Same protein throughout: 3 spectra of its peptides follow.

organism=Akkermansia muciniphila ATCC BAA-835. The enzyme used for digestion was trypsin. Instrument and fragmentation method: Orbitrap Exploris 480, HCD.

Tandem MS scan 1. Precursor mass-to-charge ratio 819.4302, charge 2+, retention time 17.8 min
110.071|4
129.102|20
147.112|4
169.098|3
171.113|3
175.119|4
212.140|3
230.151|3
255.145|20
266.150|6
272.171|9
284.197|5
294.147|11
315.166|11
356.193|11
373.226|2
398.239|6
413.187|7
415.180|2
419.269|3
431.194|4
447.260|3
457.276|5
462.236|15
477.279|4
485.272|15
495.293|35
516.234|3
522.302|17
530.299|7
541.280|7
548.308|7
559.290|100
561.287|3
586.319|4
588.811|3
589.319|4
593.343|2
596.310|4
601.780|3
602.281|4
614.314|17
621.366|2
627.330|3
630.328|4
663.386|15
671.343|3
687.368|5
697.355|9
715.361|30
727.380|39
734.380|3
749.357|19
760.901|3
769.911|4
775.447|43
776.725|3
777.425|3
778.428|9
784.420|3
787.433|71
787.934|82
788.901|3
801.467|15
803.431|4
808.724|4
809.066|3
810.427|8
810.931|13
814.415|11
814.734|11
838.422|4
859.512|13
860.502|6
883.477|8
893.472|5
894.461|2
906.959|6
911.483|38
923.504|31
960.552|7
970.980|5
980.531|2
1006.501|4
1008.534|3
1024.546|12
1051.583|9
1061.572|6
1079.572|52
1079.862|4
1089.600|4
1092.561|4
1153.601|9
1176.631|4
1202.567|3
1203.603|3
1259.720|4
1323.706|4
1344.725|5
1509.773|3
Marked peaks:
129.10	y1-H2O+
147.11	y1+
169.10	internal PA
171.11	internal GL
230.15	y2-CH4SO+
266.15	internal PAP
294.15	y2+
315.17	b3+
398.24	y4-CH4SO+
413.19	internal PPAM(+15.99)
415.18	internal DGLE
457.28	a5+
462.24	y4+
485.27	b5+
495.29	y5-CH4SO+
559.29	y5+
586.32	a6+
588.81	b12++
596.31	b6-H2O+
614.31	b6+
630.33	y6+
663.39	y7-CH4SO+
687.37	a7+
697.36	b7-H2O+
715.36	b7+
727.38	y7+
787.43	precursor-CH4SO++
787.93	precursor-CH4SO++ isotope
810.43	precursor-H2O++
810.93	precursor-NH3++
893.47	b9-H2O+
894.46	b9-NH3+
911.48	b9+
923.50	y9+
960.55	y10-CH4SO+
1008.53	b10+
1024.55	y10+
1051.58	a11+
1061.57	b11-H2O+
1079.57	b11+
1089.60	y11-CH4SO+
1153.60	y11+
1176.63	b12+
1323.71	y13+
1344.73	b14+
1509.77	y15+
Candidates, best first:
  KADGLETPVPAPPAM(+15.99)K	high, 99%

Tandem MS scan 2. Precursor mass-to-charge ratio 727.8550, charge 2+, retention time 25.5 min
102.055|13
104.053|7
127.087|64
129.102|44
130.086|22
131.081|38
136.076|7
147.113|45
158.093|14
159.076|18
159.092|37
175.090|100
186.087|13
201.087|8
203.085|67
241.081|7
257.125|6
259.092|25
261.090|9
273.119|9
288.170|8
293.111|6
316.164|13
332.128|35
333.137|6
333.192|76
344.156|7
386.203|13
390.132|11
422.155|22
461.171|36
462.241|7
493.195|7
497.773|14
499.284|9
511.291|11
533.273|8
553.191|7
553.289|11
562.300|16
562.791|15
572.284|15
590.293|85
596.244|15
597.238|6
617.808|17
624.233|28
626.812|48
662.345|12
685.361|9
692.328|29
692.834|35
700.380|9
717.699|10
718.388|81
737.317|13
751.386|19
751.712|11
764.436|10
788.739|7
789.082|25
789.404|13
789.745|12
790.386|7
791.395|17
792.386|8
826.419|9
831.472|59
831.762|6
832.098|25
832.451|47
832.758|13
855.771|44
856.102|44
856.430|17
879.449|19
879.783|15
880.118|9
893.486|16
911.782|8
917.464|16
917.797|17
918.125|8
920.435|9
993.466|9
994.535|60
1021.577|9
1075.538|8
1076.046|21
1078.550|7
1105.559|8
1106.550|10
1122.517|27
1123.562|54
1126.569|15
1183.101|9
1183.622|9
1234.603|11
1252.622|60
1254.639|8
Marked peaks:
102.06	Imm-E
104.05	Imm-M
129.10	y1-H2O+
130.09	y1-NH3+
136.08	Imm-Y
147.11	y1+
159.09	Imm-W
175.09	a2+
201.09	internal AE
203.09	b2+
241.08	internal EE-H2O
259.09	internal EE
261.09	internal ME
293.11	internal EY
316.16	y2-NH3+
332.13	b3+
333.19	y2+
386.20	internal KGAE
390.13	internal MEE
422.16	internal EEY
461.17	b4+
497.77	y8++
533.27	y4+
553.29	y9-H2O++
572.28	y5-H2O+
590.29	y5+
617.81	y10-H2O++
624.23	b5+
626.81	y10++
692.33	y11++
692.83	y11++ isotope
700.38	y6-H2O+
718.39	y6+
737.32	b6+
831.47	y7+
993.47	b9+
994.54	y8+
1105.56	y9-H2O+
1106.55	y9-NH3+
1122.52	b10+
1234.60	y10-H2O+
1252.62	y10+
Candidates, best first:
  AMEEYIKGAEWK	high, 99%
Probable co-eluting peptide: SANAAEITPSRSSNEELEKELNRYAK, 4+, precursor 727.62. Ions: b2+ 159.08, b3+ 273.12, b4+ 344.16, y6+ 764.44, y7+ 893.49, y8+ 1021.58

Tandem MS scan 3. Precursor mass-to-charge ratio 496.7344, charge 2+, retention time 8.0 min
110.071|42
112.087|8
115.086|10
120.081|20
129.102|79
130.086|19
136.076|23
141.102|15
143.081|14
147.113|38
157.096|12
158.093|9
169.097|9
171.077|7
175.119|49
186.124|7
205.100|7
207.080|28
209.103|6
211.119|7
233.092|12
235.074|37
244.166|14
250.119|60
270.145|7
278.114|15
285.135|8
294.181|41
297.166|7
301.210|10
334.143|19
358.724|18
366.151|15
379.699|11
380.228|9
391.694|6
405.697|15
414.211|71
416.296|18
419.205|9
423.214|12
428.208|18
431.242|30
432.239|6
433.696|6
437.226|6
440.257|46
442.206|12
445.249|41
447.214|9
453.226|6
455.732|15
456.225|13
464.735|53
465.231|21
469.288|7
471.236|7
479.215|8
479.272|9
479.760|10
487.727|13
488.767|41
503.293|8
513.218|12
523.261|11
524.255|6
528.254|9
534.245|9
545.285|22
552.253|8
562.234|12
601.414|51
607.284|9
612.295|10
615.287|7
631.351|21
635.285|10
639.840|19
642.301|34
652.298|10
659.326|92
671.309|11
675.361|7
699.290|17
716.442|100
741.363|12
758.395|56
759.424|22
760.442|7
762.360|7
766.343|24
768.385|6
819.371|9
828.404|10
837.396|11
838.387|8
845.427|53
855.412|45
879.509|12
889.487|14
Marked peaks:
110.07	Imm-H
120.08	Imm-F
129.10	y1-H2O+
130.09	y1-NH3+
147.11	y1+
171.08	b2-CH4SO+
207.08	a2+
235.07	b2+
270.15	b3-CH4SO+
294.18	y2+
334.14	b3+
366.15	internal NNH
379.70	y6++
414.21	y3-NH3+
423.21	y7++
431.24	y3+
464.74	precursor-CH4SO++
487.73	precursor-H2O++
513.22	internal NNHF
528.25	y4-NH3+
545.29	y4+
562.23	b5+
635.29	b6-CH4SO+
642.30	y5-NH3+
659.33	y5+
699.29	b6+
741.36	y6-NH3+
758.40	y6+
828.40	y7-NH3+
845.43	y7+
Candidates, best first:
  M(+15.99)SVNNHFK	high, 99%

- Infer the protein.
  Uncharacterized protein (Amuc_1656, B2UM31).

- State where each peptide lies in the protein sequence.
  AMEEYIKGAEWK (88-99), MSVNNHFK (142-149), KADGLETPVPAPPAMK (181-196).

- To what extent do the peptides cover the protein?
  In residues: 36 of 263, or 14%.